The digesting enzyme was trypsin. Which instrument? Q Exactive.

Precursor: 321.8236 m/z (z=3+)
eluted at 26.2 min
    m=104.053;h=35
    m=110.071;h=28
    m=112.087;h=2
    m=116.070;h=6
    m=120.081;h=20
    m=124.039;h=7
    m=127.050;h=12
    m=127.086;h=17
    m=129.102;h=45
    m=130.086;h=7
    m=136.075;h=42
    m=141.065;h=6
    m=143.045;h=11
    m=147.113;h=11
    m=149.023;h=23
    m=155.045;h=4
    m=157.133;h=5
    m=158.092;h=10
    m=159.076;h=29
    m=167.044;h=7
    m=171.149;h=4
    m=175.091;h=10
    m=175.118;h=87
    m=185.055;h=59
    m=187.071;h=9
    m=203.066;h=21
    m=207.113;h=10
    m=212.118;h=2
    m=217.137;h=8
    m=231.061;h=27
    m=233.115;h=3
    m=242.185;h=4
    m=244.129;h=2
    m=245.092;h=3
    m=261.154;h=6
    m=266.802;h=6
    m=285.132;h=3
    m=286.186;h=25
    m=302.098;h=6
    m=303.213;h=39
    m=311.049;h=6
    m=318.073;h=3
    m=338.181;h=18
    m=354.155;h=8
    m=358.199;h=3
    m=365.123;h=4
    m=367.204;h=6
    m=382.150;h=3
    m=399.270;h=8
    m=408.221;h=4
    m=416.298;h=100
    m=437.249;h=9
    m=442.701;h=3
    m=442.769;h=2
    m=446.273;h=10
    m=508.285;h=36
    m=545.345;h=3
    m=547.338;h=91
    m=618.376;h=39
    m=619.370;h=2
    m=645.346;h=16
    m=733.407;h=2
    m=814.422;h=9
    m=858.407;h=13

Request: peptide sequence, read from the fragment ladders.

From precursor m/z 321.8236 and charge 3+, the neutral mass comes to 962.449 Da.

Beginning at water plus a proton (19.018), read the y ions from the C-terminus:
y1 175.118: +156.100 = R
y2 303.213: +128.095 = K
y3 416.298: +113.085 = L/I
y4 547.338: +131.040 = M
y5 618.376: +71.038 = A
y6 733.407: +115.031 = D
MH+ exceeds the last y ion by 230.05, corresponding to a gap consistent with D + D

Putting the steps together: [230.05]DAMLKR. This is not a full sequence. Mass does not tell L from I, so L stands for either.

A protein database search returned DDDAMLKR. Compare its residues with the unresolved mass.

DD weighs 230.054, for the gap of 230.05.
The whole peptide comes to 962.449 Da, against 962.449 measured.

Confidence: confident, 99%
Fragment ions: 175.12 is y1, 303.21 is y2, 416.30 is y3, 547.34 is y4, 618.38 is y5, 733.41 is y6, 367.20 is y6^2+, 231.06 is b2, 158.09 is y1-NH3, 286.19 is y2-NH3, 399.27 is y3-NH3, 358.20 is y6-H2O^2+, 203.07 is a2, 159.08 is int(DA-CO), 187.07 is int(DA), 242.19 is int(LK), 302.10 is int(DDA), 104.05 is immonium M, 112.09 is immonium R-NH3